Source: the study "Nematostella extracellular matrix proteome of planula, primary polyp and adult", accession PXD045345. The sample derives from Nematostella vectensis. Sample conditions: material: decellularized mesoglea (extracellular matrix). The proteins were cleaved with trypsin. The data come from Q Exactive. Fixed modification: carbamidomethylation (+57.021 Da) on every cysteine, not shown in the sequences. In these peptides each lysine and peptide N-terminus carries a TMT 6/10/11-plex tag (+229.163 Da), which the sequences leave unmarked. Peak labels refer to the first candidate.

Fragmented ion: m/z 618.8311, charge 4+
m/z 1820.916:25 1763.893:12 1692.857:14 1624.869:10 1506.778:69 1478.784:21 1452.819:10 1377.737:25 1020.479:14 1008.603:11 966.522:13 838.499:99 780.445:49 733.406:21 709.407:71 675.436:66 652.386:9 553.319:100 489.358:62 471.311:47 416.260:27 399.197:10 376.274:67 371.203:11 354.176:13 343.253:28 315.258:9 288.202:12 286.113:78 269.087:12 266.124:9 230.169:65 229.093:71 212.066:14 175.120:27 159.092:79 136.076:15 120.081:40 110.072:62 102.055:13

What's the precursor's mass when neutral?
2471.295 Da; that is (m/z − 1.00728) times 4.

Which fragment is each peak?
175.120 is y1 +R, 288.202 is y2 +I, 416.260 is y3 +Q, 553.319 is y4 +H, 652.386 is y5 +V, 709.407 is y6 +G, 780.445 is y7 +A, 966.522 is y8 +W, 1452.819 is y10 +KE, 1624.869 is y12 +GD, 343.253 is b1 +I, 471.311 is b2 +Q, 733.406 is b4 +FD, 1020.479 is b7 +DGD, 1377.737 is b8 +K, 1506.778 is b9 +E, 1692.857 is b10 +W, 1763.893 is b11 +A, 1820.916 is b12 +G, 315.258 is a1, 1478.784 is a9, 266.124 is int. HQ, 102.055 is imm. E, 110.072 is imm. H, 120.081 is imm. F, 159.092 is imm. W, 230.169 is cleaved tag

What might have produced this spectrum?
1) IQFDDGDKEWAGVHQIR - near certain

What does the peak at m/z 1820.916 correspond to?
At m/z 1820.916: b12, corresponding to the first 12 residues (IQFDDGDKEWAG), charge 1+.

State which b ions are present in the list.
b1, b2, b4, b7, b8, b9, b10, b11 and b12.